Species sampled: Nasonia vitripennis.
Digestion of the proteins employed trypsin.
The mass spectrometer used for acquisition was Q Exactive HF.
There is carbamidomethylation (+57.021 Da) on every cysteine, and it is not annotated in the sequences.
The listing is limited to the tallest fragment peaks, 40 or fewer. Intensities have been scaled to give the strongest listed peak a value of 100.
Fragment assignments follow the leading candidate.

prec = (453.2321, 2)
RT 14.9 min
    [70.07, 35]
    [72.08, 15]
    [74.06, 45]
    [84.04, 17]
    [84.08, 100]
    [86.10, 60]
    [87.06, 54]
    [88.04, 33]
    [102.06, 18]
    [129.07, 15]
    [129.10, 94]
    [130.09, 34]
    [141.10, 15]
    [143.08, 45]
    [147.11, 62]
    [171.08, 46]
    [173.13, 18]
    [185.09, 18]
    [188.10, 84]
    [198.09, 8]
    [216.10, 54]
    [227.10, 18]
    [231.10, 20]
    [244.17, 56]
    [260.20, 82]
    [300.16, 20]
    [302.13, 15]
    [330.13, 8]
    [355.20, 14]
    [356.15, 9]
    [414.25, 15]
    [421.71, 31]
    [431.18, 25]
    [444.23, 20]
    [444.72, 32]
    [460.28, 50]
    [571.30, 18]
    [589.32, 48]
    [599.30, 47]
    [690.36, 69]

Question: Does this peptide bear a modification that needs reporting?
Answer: No modification to report.

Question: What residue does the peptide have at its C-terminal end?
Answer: The residue is lysine (K).

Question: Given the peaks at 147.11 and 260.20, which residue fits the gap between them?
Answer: The separation is 113.09, consistent with leucine or isoleucine (L/I) at residue mass 113.08.

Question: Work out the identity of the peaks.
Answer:
74.06 → immonium T
84.04 → immonium E-H2O
84.08 → immonium K-NH3
86.10 → immonium L/I
87.06 → a1
102.06 → immonium E
129.10 → y1-H2O
130.09 → y1-NH3
147.11 → y1
188.10 → a2
198.09 → b2-H2O
216.10 → b2
231.10 → TE internal
260.20 → y2
302.13 → TEA internal
330.13 → EAE internal
431.18 → TEAE internal
444.23 → prec-H2O^2+
444.72 → prec-NH3^2+
460.28 → y4
571.30 → y5-H2O
589.32 → y5
690.36 → y6

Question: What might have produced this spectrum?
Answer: NTTEAELK, probability 99%

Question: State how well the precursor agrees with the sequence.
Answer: Calc. m/z 453.2324, error -0.6 ppm.